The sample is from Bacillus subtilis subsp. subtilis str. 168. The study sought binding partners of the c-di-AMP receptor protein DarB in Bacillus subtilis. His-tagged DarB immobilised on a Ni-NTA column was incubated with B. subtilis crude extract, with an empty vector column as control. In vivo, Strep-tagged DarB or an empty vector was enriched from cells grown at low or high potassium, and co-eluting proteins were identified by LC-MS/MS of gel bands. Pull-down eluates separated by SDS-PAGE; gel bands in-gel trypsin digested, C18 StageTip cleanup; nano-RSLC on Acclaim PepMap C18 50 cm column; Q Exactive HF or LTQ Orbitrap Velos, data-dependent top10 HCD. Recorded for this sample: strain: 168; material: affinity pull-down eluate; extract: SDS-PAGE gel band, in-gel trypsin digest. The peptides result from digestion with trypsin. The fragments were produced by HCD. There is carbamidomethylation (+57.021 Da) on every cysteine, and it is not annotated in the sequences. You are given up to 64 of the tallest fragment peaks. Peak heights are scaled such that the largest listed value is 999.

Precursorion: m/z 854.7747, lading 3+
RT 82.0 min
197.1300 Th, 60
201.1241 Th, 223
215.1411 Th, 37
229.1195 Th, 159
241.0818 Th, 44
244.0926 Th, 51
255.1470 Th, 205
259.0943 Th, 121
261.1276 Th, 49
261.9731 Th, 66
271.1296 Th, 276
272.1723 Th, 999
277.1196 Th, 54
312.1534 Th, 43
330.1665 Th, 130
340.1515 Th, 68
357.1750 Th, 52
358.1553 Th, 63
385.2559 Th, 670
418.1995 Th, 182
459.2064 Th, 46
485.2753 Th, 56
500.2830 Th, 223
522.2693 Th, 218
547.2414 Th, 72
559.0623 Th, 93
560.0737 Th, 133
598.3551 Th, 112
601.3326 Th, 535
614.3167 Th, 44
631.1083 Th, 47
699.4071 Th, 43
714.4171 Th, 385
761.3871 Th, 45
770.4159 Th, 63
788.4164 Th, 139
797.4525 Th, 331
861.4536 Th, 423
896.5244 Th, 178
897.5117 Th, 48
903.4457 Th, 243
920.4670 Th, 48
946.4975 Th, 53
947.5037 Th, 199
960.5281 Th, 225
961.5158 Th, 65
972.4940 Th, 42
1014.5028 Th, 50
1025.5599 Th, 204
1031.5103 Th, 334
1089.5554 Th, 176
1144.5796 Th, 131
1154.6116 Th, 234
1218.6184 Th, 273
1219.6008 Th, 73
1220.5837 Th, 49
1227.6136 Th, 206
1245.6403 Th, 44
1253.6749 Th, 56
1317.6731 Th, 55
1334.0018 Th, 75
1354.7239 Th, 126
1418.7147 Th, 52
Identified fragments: 272.17 (y2 +PR), 385.26 (y3 +I), 500.28 (y4 +D), 601.33 (y5 +T), 714.42 (y6 +L), 861.45 (y7 +M(+15.99)), 960.53 (y8 +V), 1089.56 (y9 +E), 1218.62 (y10 +E), 1317.67 (y11 +V), 1418.71 (y12 +T), 271.13 (b2 +(+27.99)-IE), 418.20 (b3 +F), 547.24 (b4 +E), 788.42 (b6 +KL), 903.45 (b7 +D), 1031.51 (b8 +Q), 1144.58 (b9 +I), 1245.64 (b10 +T), 255.15 (y2-NH3), 797.45 (y7-CH4SO), 896.52 (y8-CH4SO), 1025.56 (y9-CH4SO), 1154.61 (y10-CH4SO), 1253.67 (y11-CH4SO), 1354.72 (y12-CH4SO), 770.42 (b6-H2O), 1227.61 (b10-H2O), 614.32 (b10-H2O²⁺), 972.49 (b16-H2O²⁺), 197.13 (IT-H2O internal), 201.12 (TV internal), 215.14 (IT internal), 229.12 (LD internal), 241.08 (EE-H2O internal), 244.09 (DQ internal), 259.09 (EE internal), 261.13 (M(+15.99)L internal), 277.12 (EF internal), 330.17 (TVE internal), 357.18 (LDQ internal), 459.21 (TVEE internal), 485.28 (KLDQ internal)
Top candidate: (+27.99)-IEFEKLDQITVEEVM(+15.99)LTDIPR, very likely, 85%
Molecular formula: C113H184N26O39S
Explained intensity: 84%
Backbone bonds with an ion: 17 of 20
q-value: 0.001
Protein match: Cyclic di-AMP receptor B (darB, O31698)
Location: 76-96
Precursor neutral mass: 2561.302 Da
Order not fixed by the main ion series: I1-E2, K5-L6, P20-R21